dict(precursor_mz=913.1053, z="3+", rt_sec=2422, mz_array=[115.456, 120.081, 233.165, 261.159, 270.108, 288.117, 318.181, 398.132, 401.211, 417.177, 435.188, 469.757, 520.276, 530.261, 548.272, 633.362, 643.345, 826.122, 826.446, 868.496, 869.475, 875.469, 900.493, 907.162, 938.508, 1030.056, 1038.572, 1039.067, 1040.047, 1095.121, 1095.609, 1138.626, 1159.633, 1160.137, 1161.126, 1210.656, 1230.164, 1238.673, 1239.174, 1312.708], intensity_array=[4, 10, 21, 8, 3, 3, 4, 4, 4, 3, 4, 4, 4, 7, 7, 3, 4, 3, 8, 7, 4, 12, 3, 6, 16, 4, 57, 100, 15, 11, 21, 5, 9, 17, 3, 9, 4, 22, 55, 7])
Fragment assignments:
398.132	b4-18
643.345	y11^2+
Candidates, best first: {"EGNDLYNEMIESGVINLEKPEESK": 0.60}
Precursor neutral mass: 2736.294 Da
Looks chimeric with: LFGTEIPNEKRIEASLPYIYGIGR (3+), giving b2 261.159, b3 318.181, b5 548.272, y8 938.508, y10 1138.626

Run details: Derived from Akkermansia muciniphila ATCC BAA-835. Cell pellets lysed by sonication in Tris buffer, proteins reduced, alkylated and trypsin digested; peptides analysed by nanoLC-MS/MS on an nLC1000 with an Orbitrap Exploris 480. Experimental condition: strain: MucT (ATCC BAA-835); material: cells; medium: basal medium; treatment: vehicle control; time: 21 h. Protein digestion was performed with trypsin. The fragmentation method was HCD, and the measurements were made on Orbitrap Exploris 480.